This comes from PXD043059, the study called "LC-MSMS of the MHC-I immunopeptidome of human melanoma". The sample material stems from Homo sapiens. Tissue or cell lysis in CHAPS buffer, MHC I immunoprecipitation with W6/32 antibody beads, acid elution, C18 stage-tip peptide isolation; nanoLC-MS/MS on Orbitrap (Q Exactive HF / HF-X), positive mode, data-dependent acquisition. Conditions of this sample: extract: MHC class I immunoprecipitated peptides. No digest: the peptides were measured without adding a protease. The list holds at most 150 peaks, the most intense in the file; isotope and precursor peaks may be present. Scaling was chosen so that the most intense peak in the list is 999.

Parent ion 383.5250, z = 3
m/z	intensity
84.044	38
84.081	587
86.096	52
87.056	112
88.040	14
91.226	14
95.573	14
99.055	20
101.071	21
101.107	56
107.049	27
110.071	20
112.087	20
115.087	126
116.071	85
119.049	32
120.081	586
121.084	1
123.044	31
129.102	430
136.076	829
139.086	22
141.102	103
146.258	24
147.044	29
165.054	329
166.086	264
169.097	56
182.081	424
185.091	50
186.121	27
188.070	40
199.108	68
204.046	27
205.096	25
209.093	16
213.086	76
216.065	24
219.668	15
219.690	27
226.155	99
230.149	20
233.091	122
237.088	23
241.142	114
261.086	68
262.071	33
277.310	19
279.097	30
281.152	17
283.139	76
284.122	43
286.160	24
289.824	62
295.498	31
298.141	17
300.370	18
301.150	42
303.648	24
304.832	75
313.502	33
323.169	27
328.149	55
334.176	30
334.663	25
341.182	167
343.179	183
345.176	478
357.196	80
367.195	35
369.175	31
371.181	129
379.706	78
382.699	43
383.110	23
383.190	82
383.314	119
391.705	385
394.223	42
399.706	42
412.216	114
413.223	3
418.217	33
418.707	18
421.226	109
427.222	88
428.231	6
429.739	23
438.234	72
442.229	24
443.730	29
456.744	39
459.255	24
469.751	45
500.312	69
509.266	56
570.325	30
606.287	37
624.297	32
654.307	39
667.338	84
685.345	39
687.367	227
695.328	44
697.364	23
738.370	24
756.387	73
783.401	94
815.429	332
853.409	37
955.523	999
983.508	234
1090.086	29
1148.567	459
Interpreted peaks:
84.081 immonium K-NH3
87.056 immonium N
88.040 immonium D
101.107 a1
136.076 immonium Y
182.081 y1
230.149 b2
279.097 y2-NH3
283.139 int. PAN
284.122 int. DPA
328.149 b3-NH3
334.176 b6-H2O(2+)
334.663 b6-NH3(2+)
341.182 int. DPK
343.179 b6(2+)
345.176 b3
391.705 b7(2+)
412.216 int. KDPA
413.223 int. KDPA+i
418.217 b8-H2O(2+)
418.707 b8-NH3(2+)
427.222 b8(2+)
438.234 int. PKDP
442.229 b4
570.325 b5
667.338 b6-H2O
685.345 b6
Interpretation: KTDPKDPANY, probability 0.99
Modifications: none; Elemental formula: C50H77N13O18; Precursor error: +1.9 ppm; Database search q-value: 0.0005; Species: Homo sapiens